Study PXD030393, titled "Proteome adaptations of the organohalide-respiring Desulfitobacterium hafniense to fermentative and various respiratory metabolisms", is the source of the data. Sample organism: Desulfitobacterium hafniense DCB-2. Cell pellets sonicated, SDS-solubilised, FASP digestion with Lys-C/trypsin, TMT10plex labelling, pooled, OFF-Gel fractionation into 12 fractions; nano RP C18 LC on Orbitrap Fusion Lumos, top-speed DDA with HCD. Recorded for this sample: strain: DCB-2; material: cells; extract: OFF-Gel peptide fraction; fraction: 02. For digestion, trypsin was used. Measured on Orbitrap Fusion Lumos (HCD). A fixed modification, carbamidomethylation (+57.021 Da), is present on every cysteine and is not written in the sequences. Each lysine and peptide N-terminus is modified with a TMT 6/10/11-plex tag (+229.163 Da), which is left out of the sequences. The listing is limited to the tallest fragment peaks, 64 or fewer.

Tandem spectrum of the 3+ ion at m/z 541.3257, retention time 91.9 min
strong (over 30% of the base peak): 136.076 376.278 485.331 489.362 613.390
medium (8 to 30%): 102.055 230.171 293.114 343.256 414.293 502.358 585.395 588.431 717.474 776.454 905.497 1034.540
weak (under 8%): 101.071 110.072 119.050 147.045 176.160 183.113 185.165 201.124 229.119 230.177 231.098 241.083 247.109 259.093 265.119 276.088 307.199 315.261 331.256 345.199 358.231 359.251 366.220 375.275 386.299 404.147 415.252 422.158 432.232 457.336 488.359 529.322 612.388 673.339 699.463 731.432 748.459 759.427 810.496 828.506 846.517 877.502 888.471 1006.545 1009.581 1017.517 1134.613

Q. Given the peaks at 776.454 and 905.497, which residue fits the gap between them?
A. That is a gap of 129.043, so it matches glutamate (E) (residue mass 129.043).

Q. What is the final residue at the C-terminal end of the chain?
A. It is lysine (K).

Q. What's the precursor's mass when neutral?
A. 1620.955 Da; that is (m/z − 1.00728) times 3.

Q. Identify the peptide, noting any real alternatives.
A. LAAQYEEVLK
Confidence: 99%

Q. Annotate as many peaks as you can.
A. 613.39 b4, 489.36 y2, 376.28 y1, 136.08 imm(Y), 485.33 b3, 414.29 b2, 776.45 b5, 588.43 y3, 230.17 tag ion, 905.50 b6, 717.47 y4, 1034.54 b7, 585.40 a4, 343.26 b1, 102.06 imm(E), 293.11 YE internal, 259.09 EE internal, 748.46 a5, 241.08 EE-H2O internal, 265.12 YE-CO internal, 1006.55 a7, 846.52 y5, 699.46 y4-H2O, 315.26 a1, 457.34 a3, 877.50 a6, 201.12 EV-CO internal, 759.43 b5-NH3, 828.51 y5-H2O, 422.16 YEE internal, 101.07 imm(Q), 386.30 a2, 415.25 y5-NH3++, 888.47 b6-NH3, 231.10 EE-CO internal, 1017.52 b7-NH3, 1009.58 y6, 359.25 y1-NH3, 404.15 YEE-H2O internal, 229.12 EV internal

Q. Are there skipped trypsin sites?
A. No site was missed.